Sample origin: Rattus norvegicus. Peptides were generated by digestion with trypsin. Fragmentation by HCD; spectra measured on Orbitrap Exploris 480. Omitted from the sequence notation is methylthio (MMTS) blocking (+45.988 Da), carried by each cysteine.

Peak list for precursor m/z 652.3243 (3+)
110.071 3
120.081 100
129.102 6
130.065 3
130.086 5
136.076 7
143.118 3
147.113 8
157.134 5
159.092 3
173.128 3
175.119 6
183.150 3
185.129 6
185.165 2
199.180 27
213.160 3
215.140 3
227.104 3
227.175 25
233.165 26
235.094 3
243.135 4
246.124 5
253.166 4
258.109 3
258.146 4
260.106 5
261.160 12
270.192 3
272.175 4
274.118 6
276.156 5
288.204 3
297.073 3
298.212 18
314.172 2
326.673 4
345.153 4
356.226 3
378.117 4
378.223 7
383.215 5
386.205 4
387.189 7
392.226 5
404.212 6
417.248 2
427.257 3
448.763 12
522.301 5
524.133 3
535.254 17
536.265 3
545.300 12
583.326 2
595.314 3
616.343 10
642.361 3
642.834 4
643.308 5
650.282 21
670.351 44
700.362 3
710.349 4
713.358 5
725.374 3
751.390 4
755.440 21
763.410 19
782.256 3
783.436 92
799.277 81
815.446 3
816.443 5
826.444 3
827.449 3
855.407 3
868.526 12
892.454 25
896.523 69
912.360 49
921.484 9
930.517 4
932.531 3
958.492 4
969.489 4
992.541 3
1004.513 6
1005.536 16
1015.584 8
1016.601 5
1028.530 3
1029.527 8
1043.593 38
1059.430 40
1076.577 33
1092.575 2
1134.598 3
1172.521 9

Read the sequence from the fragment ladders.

Precursor at m/z 652.3243 and 3+, hence neutral mass 1953.951 Da.

y ions read from the C-terminal end; the starting point is water plus a proton (19.018):
y1 147.113: +128.095 = K
y2 276.156: +129.043 = E
y3 404.212: +128.056 = Q
y4 535.254: +131.042 = M
y5 650.282: +115.028 = D
y6 799.277: +148.995 = C(+45.99)
y7 912.360: +113.083 = L/I
y8 1059.430: +147.070 = F
y9 1172.521: +113.091 = L/I
MH+ - last y ion: 782.44 = unidentified residues

In the b series, reading runs from the N-terminus and begins at a proton (1.007):
b2 270.192: +269.185 = a gap that could be L/I + R
b ion 583.326: +313.134 = unidentified residues
b ion 670.351: +87.025 = S
b ion 783.436: +113.085 = L/I
b ion 896.523: +113.087 = L/I
b ion 1043.593: +147.070 = F

Reading, N- to C-terminus: [gap 269.185][gap 313.134]SLLFLCDMQEK (unresolved stretches are given as masses). Read L as L or I.

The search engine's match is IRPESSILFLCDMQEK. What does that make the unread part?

The gap of 269.185 is IR, calculated 269.185.
The gap of 313.134 is PES, calculated 313.127.
The whole peptide comes to 1953.936 Da, against 1953.951 measured.

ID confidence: 99%
Peak assignments:
120.081 → immonium F
783.436 → b7
799.277 → y6
896.523 → b8
912.360 → y7
670.351 → b6
1059.430 → y8
1043.593 → b9
199.180 → int. IL-CO
233.165 → int. LF-CO
227.175 → int. IL
755.440 → a7
650.282 → y5
535.254 → y4
261.160 → int. LF
868.526 → a8
448.763 → b8++
1172.521 → y9
147.113 → y1
387.189 → y3-NH3
404.212 → y3
175.119 → b3-H2O++
129.102 → y1-H2O
260.106 → int. MQ
643.308 → y10++
276.156 → y2
130.086 → y1-NH3
383.215 → b7-H2O++
522.301 → b9++
392.226 → b7++
326.673 → b6-H2O++
378.117 → int. LCD
253.166 → b2-NH3
258.146 → y2-H2O
386.205 → y3-H2O
270.192 → b2
258.109 → int. QE
642.361 → a6
227.104 → int. PE
524.133 → int. CDMQ
782.256 → y6-NH3
583.326 → b5